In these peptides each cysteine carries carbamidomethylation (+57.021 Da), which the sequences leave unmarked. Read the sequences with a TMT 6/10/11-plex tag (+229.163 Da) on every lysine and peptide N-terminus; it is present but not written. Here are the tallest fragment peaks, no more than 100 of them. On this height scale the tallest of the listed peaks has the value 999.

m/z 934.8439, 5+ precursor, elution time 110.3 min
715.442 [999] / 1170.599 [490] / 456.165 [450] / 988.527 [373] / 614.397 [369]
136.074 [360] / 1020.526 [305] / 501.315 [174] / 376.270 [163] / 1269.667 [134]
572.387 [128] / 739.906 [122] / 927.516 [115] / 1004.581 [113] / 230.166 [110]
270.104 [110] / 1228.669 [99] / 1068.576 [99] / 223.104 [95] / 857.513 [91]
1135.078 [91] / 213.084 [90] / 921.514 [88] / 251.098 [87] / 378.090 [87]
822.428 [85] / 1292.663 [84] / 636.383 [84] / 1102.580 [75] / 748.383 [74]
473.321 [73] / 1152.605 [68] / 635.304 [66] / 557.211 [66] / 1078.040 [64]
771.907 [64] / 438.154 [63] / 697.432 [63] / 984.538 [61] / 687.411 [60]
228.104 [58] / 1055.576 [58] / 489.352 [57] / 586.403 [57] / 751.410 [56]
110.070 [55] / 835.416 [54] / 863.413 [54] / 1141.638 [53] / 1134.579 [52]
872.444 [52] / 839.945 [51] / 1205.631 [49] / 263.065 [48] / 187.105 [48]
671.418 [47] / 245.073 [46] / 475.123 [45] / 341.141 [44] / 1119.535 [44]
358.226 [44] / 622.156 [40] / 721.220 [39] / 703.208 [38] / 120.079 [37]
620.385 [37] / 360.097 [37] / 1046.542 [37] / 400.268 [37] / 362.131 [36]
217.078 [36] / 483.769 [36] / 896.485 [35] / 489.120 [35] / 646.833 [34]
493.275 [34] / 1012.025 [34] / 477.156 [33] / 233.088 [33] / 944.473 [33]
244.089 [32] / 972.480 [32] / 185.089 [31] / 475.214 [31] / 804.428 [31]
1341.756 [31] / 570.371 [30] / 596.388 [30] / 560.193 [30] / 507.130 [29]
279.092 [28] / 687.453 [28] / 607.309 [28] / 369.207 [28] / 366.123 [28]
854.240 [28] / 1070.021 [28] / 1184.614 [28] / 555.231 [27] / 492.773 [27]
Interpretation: LGTITPDGADVYSYDEDDM[Oxidation]VLDPSLAEHLSHFGIDM[Oxidation]LK 0.99
Molecular formula: C200[13C]8H319N45[15N]2O70S2 | Calculated monoisotopic mass: 4669.2497 Da | Share of listed intensity explained: 83% | Cleavages seen: 21 of 37 | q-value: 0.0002 | Source protein: Ubiquitin carboxyl-terminal hydrolase 5 (Usp5, P56399) | Protein positions: 248-285 | Organism: Mus musculus | Measured neutral mass: 4669.183 Da | Order not shown by the fragments: L1-G2, P6-D7, Y12-V20, P23-E27, H28-L29, G33-I34
Peak assignments:
| m/z | ion |
|---|---|
| 110.070 | Imm-H |
| 120.079 | Imm-F |
| 136.074 | Imm-Y |
| 185.089 | internal PS |
| 213.084 | internal PD |
| 217.078 | internal DE-CO |
| 223.104 | internal YS-CO |
| 230.166 | whole tag |
| 233.088 | internal YS-H2O |
| 244.089 | internal DGA |
| 245.073 | internal DE |
| 251.098 | internal YS |
| 263.065 | internal DM[Oxidation] |
| 270.104 | internal PDG |
| 279.092 | internal YD |
| 341.141 | internal PDGA |
| 360.097 | internal DED |
| 362.131 | internal DM[Oxidation]V |
| 366.123 | internal SYD |
| 369.207 | internal PSLA |
| 376.270 | y1 |
| 378.090 | internal DDM[Oxidation] |
| 400.268 | b2 |
| 456.165 | internal PDGAD |
| 473.321 | a3 |
| 475.123 | internal DEDD |
| 475.214 | internal DM[Oxidation]VL |
| 477.156 | internal DDM[Oxidation]V |
| 489.352 | y2 |
| 501.315 | b3 |
| 507.130 | internal EDDM[Oxidation] |
| 555.231 | internal PDGADV |
| 572.387 | y3-CH4SO |
| 586.403 | a4 |
| 596.388 | b4-H2O |
| 614.397 | b4 |
| 635.304 | internal PSLAEH |
| 636.383 | y3 |
| 646.833 | y9^2 |
| 687.411 | y4-CH4SO |
| 687.453 | a5 |
| 697.432 | b5-H2O |
| 715.442 | b5 |
| 739.906 | y11-CH4SO^2 |
| 751.410 | y4 |
| 771.907 | y11^2 |
| 857.513 | y6-CH4SO |
| 921.514 | y6 |
| 927.516 | b7 |
| 984.538 | b8 |
| 988.527 | y16-CH4SO^2 |
| 1004.581 | y7-CH4SO |
| 1020.526 | y16^2 |
| 1055.576 | b9 |
| 1068.576 | y7 |
| 1078.040 | y17^2 |
| 1102.580 | y18-CH4SO^2 |
| 1134.579 | y18^2 |
| 1135.078 | y18^2 iso1 |
| 1141.638 | y8-CH4SO |
| 1170.599 | b10 |
| 1205.631 | y8 |
| 1228.669 | y9-CH4SO |
| 1269.667 | b11 |
| 1292.663 | y9 |
| 1341.756 | y10-CH4SO |

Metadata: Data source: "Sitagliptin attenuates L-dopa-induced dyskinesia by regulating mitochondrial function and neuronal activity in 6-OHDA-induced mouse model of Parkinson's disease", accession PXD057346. Sample origin: Mus musculus. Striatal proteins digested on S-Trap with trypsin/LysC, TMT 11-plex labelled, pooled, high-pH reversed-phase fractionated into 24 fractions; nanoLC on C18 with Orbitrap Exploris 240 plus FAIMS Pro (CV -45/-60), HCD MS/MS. Sample conditions: run type: fraction series; material: striatum; mixed conditions: vehicle + L-dopa and sitagliptin + L-dopa; fraction: fraction 03. The digestion used trypsin. Fragmentation: HCD; instrument: Orbitrap Exploris 240.